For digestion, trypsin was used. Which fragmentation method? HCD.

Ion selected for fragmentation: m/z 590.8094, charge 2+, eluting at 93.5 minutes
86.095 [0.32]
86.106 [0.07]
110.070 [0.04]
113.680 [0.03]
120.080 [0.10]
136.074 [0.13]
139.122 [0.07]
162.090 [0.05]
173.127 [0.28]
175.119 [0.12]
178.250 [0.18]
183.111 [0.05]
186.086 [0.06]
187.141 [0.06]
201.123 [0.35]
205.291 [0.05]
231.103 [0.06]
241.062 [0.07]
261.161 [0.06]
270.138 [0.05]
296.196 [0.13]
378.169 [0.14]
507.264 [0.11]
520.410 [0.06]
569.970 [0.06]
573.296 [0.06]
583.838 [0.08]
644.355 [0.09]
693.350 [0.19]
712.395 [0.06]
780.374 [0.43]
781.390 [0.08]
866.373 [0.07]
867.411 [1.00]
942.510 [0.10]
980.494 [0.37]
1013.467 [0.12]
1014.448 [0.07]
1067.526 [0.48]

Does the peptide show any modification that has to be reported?
No modification to report.

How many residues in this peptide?
10 residues.

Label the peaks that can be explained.
175.119 y1+
507.264 y4+
693.350 y5+
780.374 y6+
867.411 y7+
980.494 y8+
1067.526 y9+
201.123 b2+
183.111 b2-H2O+
296.196 b3-H2O+
173.127 a2+
186.086 internal NA
86.095 Imm-L/I
120.080 Imm-F

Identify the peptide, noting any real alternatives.
ISISSWNAFR, 99%

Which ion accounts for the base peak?
At m/z 867.411: y7+, corresponding to the last 7 residues (SSWNAFR), charge 1+.

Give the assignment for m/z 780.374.
The annotation at m/z 780.374 is y6+, which stands for the last 6 residues (SWNAFR), charge 1+.

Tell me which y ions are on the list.
y1, y4, y5, y6, y7, y8 and y9.